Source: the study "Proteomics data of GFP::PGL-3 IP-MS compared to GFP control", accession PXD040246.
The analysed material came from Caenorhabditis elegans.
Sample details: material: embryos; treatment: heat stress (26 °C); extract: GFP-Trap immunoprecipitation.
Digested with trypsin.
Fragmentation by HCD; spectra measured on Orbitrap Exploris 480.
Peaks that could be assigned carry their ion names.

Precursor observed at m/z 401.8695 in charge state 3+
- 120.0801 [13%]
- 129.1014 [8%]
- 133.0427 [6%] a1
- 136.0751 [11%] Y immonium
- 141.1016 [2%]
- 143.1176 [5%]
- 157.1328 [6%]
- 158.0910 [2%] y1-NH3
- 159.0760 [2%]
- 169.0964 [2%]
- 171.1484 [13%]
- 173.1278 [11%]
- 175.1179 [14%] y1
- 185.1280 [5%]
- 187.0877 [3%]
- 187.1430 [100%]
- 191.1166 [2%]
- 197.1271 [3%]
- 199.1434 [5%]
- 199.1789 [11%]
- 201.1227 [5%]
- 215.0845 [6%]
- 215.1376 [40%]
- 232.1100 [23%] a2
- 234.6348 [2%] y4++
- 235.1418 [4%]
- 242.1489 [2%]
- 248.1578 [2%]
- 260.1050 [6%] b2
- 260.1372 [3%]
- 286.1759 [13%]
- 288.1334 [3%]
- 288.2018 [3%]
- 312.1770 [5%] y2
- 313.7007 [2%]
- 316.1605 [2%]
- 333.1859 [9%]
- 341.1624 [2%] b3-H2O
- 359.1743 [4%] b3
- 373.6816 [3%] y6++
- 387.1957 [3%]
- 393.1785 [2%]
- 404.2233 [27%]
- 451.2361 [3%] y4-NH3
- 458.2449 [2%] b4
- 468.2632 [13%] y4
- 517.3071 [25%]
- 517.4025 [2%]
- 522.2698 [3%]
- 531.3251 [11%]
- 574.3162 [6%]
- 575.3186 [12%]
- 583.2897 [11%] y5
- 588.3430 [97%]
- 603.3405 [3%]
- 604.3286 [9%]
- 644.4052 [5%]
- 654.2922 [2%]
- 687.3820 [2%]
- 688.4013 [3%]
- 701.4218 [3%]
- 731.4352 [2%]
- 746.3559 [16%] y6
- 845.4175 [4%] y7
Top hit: C(+57.02)VVVYDGVHR
Probability correct: 0.99
Other possibilities: nothing close
Chemical formula: C52H82N16O15S
Share of listed intensity explained: 20%
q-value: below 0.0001
Organism: Caenorhabditis elegans
Precursor neutral mass: 1202.587 Da
Order not fixed by the main ion series: C1-V2, G7-V8